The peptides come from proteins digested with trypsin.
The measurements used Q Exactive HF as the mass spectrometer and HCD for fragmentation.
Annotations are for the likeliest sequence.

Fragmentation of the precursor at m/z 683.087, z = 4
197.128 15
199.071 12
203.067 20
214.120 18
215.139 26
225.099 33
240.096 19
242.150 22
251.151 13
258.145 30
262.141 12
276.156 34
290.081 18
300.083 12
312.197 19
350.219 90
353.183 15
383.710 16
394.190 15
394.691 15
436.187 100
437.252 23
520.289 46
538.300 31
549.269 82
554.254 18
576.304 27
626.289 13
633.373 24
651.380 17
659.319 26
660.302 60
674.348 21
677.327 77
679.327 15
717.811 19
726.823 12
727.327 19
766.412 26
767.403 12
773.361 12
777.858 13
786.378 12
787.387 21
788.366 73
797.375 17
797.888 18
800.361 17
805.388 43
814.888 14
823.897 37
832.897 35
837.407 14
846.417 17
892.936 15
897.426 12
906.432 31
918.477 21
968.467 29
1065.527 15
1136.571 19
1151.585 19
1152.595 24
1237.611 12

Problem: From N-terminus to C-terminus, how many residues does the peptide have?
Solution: Residues: 24.

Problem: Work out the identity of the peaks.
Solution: 436.187 y3; 350.219 b3; 549.269 y4; 677.327 y5; 788.366 y6-NH3; 660.302 y5-NH3; 520.289 b5-H2O; 805.388 y6; 823.897 b16-H2O++; 832.897 b16++; 276.156 y2; 225.099 internal HS; 538.300 b5; 906.432 b17++; 258.145 y2-H2O; 968.467 b9; 659.319 y5-H2O; 766.412 b7; 215.139 internal TI; 633.373 b6-H2O; 437.252 b4; 242.150 internal LQ; 918.477 y7; 787.387 y6-H2O; 203.067 internal DS; 1136.571 y9; 290.081 internal C[+57.0215]E; 797.375 b15++; 651.380 b6; 383.710 b7++; 679.327 y11-NH3++; 1065.527 y8; 197.128 internal TI-H2O; 394.691 y6-NH3++; 394.190 y6-H2O++; 837.407 y14-NH3++; 251.151 internal IH; 626.289 y16+++; 1237.611 y10; 786.378 y13-H2O++; 897.426 b17-H2O++

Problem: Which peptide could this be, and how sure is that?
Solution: VIHSTIDSDATQSHTAFLQQLC[+57.0215]EK, 99%

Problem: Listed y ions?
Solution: y2, y3, y4, y5, y6, y7, y8, y9, y10 and y16.

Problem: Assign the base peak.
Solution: The peak at m/z 436.187 belongs to y3, i.e. the last 3 residues (CEK), charge 1+.

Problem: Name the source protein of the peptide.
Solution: Dynein light chain roadblock (dyrb-1, Q22752, Caenorhabditis elegans), residues 29 to 52.